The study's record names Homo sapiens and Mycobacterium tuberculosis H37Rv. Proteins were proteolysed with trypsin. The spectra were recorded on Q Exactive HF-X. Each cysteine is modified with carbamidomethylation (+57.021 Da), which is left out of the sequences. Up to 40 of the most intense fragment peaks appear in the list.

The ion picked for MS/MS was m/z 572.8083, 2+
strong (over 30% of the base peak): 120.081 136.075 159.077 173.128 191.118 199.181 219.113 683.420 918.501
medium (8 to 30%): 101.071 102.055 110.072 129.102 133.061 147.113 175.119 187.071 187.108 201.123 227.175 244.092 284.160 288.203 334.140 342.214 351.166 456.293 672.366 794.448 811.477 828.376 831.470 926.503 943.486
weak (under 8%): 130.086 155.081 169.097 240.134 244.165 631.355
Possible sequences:
* FADQPNAILR (0.99)
PTMs: none | Molecular formula: C51H81N15O15 | Precursor mass error: -1.4 ppm | Intensity explained: 59% | Cleavages seen: 5 of 9 | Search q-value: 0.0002 | Source protein: Flavin-dependent thymidylate synthase (thyX, P9WG57) | Residues: 154-163 | Protein's organism: Mycobacterium tuberculosis | Neutral mass: 1143.602 Da
Fragment assignments: 175.119 -> y1, 288.203 -> y2, 683.420 -> y6, 342.214 -> y6++, 811.477 -> y7, 926.503 -> y8, 219.113 -> b2, 334.140 -> b3, 794.448 -> y7-NH3, 191.118 -> a2, 159.077 -> int(AD-CO), 187.071 -> int(AD), 199.181 -> int(IL-CO), 227.175 -> int(IL), 244.092 -> int(DQ), 101.071 -> Imm-Q, 120.081 -> Imm-F